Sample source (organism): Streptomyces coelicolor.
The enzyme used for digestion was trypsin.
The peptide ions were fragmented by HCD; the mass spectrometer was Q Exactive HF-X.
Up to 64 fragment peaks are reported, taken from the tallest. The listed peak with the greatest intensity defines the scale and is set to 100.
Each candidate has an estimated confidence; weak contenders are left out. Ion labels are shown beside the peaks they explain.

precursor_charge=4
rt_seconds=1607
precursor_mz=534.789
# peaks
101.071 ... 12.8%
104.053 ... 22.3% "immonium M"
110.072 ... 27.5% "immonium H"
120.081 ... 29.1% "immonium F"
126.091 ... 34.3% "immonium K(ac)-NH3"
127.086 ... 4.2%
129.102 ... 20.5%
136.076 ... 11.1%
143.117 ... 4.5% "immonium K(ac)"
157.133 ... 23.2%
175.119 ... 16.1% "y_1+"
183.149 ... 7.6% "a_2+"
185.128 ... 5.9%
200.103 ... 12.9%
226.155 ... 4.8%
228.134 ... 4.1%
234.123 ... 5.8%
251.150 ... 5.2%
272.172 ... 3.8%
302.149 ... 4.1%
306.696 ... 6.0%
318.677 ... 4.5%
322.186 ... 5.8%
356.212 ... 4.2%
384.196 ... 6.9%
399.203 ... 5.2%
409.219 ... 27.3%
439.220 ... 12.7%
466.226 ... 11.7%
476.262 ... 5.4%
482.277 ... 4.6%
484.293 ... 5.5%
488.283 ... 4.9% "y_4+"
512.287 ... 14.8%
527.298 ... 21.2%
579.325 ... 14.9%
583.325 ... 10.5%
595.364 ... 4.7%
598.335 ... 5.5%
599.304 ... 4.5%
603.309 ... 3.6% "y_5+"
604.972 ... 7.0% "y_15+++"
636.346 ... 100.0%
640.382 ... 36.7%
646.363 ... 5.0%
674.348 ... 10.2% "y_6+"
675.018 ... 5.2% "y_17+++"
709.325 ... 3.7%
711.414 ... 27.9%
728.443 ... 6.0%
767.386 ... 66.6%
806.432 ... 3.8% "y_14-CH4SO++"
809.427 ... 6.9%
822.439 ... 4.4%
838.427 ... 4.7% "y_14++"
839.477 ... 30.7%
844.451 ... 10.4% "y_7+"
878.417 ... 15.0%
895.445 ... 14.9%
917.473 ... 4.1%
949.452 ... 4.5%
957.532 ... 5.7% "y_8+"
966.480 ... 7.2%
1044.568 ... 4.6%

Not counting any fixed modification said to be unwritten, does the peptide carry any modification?
Yes. Modification entry: oxidation on M6 and acetylation on K12.

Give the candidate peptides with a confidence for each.
LPLHTM[Oxidation]FVSHLK[Acetyl]ADELAR
Confidence: 95%

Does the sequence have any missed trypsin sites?
None were missed.

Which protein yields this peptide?
Alanine racemase N-terminal domain-containing protein (SCO3903, Q9X8T9), residues 173 to 190.

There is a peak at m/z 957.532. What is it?
The peak at m/z 957.532 belongs to y_8+, i.e. the last 8 residues (LKADELAR), charge 1+.